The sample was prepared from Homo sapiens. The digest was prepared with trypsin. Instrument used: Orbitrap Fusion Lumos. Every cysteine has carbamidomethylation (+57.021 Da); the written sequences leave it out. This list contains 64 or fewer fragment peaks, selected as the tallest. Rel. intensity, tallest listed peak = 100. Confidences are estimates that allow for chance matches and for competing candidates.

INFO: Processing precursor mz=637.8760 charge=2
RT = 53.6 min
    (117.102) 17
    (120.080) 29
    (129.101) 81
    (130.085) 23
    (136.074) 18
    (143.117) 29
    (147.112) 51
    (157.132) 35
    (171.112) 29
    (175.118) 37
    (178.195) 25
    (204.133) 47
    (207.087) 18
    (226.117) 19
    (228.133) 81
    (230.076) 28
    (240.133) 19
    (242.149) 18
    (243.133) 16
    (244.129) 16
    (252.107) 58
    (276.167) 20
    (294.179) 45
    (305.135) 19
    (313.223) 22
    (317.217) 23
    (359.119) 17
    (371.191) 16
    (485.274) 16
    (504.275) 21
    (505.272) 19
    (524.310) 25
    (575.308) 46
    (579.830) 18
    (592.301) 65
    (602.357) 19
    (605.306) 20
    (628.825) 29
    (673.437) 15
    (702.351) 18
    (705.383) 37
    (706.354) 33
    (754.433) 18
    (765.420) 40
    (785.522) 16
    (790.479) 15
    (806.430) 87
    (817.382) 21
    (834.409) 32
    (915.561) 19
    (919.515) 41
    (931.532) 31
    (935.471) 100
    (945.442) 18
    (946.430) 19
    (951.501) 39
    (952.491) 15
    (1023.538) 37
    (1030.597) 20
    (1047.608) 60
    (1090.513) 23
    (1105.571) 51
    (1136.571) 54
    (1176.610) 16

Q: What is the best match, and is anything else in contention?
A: VQKEQLAAIFK
Estimated probability: 99%

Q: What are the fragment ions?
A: b2 = 228.133; y1-H2O = 129.101; y9 = 1047.608; y1 = 147.112; y2 = 294.179; y8 = 919.515; Imm-F = 120.080; y9++ = 524.310; y1-NH3 = 130.085; y2-H2O = 276.167; y9-NH3 = 1030.597; y10-NH3++ = 579.830; internal EQL = 371.191; b4 = 485.274; y7 = 790.479
Further peaks fit a co-eluting peptide: VAGLETISTATGR (2+, m/z 638.35): b2 = 171.112; y1 = 175.118; y5 = 505.272; y6 = 592.301; y7 = 705.383; y8 = 806.430; y9 = 935.471; y11 = 1105.571; y12 = 1176.610